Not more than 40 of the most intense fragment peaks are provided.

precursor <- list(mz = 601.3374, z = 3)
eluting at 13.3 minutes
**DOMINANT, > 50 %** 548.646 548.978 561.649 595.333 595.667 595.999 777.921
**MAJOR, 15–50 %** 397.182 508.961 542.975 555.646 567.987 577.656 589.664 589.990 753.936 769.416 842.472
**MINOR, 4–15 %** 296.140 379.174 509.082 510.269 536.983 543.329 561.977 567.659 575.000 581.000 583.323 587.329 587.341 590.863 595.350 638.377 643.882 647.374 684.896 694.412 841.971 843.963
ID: ASHTLKLANRLYGEKT
Probability correct: 0.90
Mods: none
Theoretical neutral mass: 1800.9846 Da
Cleavages seen: 8 of 15
Precursor neutral mass: 1800.990 Da
Identified fragments: b3+ = 296.140; b4-H2O+ = 379.174; b4+ = 397.182; b5+ = 510.269; y14+++ = 548.646; y14+++ iso1 = 548.978; y15+++ = 577.656; precursor-H2O+++ = 595.333; precursor-NH3+++ = 595.667; precursor-NH3+++ iso1 = 595.999; b12++ = 684.896; y12-H2O++ = 694.412; y13++ = 753.936; b14-NH3++ = 769.416; b14++ = 777.921; b15++ = 841.971; b15++ iso1 = 842.472

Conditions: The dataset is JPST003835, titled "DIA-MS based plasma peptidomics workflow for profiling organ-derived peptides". Source organism: Mus musculus. Conditions of this sample: material: pancreas; extract: endogenous peptide extract. The peptides under study were measured in the absence of a protease digestion step. Acquisition was done on timsTOF HT.